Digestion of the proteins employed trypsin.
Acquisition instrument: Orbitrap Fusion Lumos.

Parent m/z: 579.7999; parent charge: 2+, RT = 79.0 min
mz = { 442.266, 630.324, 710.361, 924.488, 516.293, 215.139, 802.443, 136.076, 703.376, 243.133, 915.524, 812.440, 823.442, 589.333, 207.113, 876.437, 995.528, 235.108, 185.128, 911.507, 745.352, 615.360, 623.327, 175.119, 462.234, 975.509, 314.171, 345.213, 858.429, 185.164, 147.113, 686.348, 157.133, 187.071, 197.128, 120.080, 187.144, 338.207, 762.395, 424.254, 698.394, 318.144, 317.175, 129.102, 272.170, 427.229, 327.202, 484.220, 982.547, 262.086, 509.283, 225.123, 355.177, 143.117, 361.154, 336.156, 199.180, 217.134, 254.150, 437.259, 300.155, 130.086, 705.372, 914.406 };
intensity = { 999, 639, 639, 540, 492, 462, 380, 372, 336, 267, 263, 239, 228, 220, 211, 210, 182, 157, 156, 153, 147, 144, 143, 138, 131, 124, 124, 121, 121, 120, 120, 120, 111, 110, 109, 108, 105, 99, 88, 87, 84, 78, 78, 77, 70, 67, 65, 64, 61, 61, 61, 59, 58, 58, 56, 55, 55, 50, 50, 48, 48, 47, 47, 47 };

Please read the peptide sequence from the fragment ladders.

Taking the precursor at m/z 579.7999 with its charge of 2+, we get a neutral mass of 1157.585 Da.

y ions read from the C-terminal end; the starting point is water plus a proton (19.018):
y1 175.119: +156.101 = R
y 623.327: +448.208 = a stretch of undetermined residues
y 710.361: +87.034 = S
y 823.442: +113.081 = L/I
y 924.488: +101.046 = T
y 995.528: +71.040 = A
Last y ion to whole peptide (MH+): 163.06 = Y

Beginning at a proton (1.007), read the b ions from the N-terminus:
b2 235.108: +234.101 = a mass that would fit A + Y, or F + S, or H + P
b3 336.156: +101.048 = T

Result: YATLS{448.208}R, incomplete where a mass is shown. Read L as L or I.

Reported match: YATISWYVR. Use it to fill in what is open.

448.208 = WYV (calculated 448.211)
Peptide mass: 1157.587 Da (calculated).

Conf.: near certain, 99%
Peak assignments: immonium Y 136.076, y1 175.119, a2 207.113, b2 235.108, b3-H2O 318.144, b3 336.156, y4 623.327, y5 710.361, y6 823.442, y7 924.488, y8 995.528
Probably co-isolated: EGLLDPAWEK [z=2] - y1 147.113, b2 187.071, b3 300.155, y3 462.234, y5 630.324, y6 745.352, y7 858.429